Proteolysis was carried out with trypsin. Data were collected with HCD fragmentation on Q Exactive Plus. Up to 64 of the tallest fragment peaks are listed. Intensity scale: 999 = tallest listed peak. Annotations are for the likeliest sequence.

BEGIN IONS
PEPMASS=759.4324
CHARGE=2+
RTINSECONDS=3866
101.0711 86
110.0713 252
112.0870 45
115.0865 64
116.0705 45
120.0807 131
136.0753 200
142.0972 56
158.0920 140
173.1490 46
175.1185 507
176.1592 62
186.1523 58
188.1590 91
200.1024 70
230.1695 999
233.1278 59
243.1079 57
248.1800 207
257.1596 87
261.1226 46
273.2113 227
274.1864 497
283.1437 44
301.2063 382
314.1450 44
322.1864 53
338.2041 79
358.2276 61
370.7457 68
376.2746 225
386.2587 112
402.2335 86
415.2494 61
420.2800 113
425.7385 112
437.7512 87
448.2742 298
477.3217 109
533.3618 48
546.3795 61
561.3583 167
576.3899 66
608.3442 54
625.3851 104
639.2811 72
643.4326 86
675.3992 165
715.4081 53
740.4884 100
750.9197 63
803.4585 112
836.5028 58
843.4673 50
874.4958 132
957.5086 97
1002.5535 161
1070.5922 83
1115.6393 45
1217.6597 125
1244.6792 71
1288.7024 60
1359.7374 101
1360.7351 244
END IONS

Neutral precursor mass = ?
By the relation M = (m/z − 1.00728) × 2, M is 1516.850 Da.

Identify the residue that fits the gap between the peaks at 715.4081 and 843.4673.
Taking the difference yields 128.0592, in agreement with glutamine (Q), residue mass 128.0586.

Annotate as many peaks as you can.
Q immonium 101.0711
R-NH3 immonium 112.0870
F immonium 120.0807
y(1)-NH3+ 158.0920
y(1)+ 175.1185
QA internal 200.1024
cleaved tag 230.1695
NQ internal 243.1079
y(2)-NH3+ 257.1596
a(1)+ 273.2113
y(2)+ 274.1864
b(1)+ 301.2063
NQA internal 314.1450
a(2)+ 420.2800
b(2)+ 448.2742
a(3)+ 533.3618
b(3)+ 561.3583
b(4)+ 675.3992
y(6)+ 715.4081
precursor-NH3++ 750.9197
b(5)+ 803.4585
y(7)+ 843.4673
b(6)+ 874.4958
y(8)+ 957.5086
b(7)+ 1002.5535
y(9)+ 1070.5922
b(8)+ 1115.6393
y(10)+ 1217.6597
b(9)+ 1244.6792

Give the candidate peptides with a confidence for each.
[TMT6plex]-AFLNQAQIEVR
Certainty: 0.99

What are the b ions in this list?
b1, b2, b3, b4, b5, b6, b7, b8 and b9.